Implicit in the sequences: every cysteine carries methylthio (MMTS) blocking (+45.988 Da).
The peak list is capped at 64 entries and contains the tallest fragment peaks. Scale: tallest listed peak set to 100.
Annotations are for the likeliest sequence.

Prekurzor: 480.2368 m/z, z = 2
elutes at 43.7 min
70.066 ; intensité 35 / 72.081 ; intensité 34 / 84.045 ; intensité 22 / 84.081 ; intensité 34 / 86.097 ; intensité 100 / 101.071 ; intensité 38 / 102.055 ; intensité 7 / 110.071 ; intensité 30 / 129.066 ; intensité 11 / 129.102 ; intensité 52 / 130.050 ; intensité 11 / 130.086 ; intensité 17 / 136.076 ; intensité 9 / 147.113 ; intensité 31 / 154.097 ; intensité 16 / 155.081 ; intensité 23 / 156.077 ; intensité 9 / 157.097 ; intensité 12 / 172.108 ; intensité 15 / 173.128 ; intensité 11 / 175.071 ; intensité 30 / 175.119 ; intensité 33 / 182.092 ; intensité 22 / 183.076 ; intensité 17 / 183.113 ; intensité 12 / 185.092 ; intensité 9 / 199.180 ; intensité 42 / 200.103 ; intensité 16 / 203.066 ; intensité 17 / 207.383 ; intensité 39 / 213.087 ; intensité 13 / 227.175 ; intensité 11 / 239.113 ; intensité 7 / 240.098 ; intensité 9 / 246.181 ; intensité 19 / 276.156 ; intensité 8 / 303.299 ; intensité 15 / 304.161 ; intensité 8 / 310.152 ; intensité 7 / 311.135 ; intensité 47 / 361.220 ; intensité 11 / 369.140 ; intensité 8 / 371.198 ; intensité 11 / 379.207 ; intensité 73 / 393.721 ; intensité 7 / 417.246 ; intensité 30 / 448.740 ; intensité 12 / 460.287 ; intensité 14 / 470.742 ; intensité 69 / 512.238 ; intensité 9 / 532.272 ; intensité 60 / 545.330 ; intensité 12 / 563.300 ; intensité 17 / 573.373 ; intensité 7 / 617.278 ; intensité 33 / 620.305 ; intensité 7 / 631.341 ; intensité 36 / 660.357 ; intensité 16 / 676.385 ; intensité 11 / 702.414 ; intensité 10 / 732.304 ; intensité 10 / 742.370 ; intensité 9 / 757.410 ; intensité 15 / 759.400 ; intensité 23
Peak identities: y1 +K at 147.113 | y2 +V at 246.181 | y5 +AVE at 545.330 | y6 +D at 660.357 | y7 +P at 757.410 | y7 2+ at 379.207 | b2 +DS at 203.066 | y1-H2O at 129.102 | y1-NH3 at 130.086 | a2 at 175.071 | internal PDAVE at 512.238 | P immonium at 70.066 | V immonium at 72.081 | E-H2O immonium at 84.045 | K-NH3 immonium at 84.081 | E immonium at 102.055
Possible sequences:
#1 DSPDAVEVK: secure, 99%
Mods: none
Elemental formula: C40H66N10O17
Calculated monoisotopic mass: 958.4607 Da
Error: -1.8 ppm
Share of listed intensity explained: 30%
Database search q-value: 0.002
From protein: General transcription factor II-I repeat domain-containing protein 1 (Gtf2ird1, Q9JI57)
Organism: Mus musculus
Neutral mass: 958.459 Da
Order taken from the database: D1-S2, A5-E7
Further peaks fit a co-eluting peptide: QAQVDLER [z=2] - y1 at 175.119 | b2 at 200.103 | y2 at 304.161 | y3 at 417.246 | y4 at 532.272 | y5 at 631.341 | y6 at 759.400

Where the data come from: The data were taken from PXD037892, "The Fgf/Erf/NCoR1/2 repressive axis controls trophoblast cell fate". Organism: Mus musculus. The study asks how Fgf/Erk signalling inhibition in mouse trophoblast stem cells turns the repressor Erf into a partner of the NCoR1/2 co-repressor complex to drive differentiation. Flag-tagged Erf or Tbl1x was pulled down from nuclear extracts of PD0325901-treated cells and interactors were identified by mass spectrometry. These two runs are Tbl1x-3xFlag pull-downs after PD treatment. Experimental condition: strain: TSGFP trophoblast stem cell line; material: trophoblast stem cells; genotype: Tbl1x-3xFlag overexpression; treatment: PD0325901; dose: 3 µM; extract: anti-FLAG co-immunoprecipitation of nuclear extract, on-bead digest; method: Q Exactive HF. Protease for the digest: trypsin. MS2 fragmentation method: HCD.